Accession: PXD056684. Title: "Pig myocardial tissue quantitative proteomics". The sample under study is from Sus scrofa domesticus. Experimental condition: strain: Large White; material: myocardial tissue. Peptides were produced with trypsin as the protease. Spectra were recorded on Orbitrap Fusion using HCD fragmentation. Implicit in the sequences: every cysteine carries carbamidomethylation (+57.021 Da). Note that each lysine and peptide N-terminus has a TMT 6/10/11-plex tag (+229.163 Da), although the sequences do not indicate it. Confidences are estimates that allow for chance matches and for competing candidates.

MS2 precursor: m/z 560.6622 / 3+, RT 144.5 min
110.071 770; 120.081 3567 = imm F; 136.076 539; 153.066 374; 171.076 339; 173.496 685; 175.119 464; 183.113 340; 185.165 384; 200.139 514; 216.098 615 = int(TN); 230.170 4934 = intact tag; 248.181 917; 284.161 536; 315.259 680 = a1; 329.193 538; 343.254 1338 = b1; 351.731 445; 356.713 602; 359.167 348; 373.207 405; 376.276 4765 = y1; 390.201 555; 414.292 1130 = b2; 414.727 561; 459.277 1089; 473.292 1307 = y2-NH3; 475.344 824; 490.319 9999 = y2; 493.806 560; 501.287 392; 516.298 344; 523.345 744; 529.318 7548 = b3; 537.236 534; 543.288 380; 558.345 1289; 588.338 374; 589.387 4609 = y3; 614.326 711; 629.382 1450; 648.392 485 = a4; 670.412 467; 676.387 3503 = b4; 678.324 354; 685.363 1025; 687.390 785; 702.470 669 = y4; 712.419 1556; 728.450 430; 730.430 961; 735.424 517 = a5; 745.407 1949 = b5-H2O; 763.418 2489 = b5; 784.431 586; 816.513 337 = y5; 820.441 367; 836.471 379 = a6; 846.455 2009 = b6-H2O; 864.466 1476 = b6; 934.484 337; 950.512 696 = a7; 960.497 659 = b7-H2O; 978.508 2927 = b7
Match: IADFSTNLVNK
Probability correct: 99%
Calculated monoisotopic mass: 1678.9660 Da; Matched intensity: 70%; Bond coverage: 10 of 10; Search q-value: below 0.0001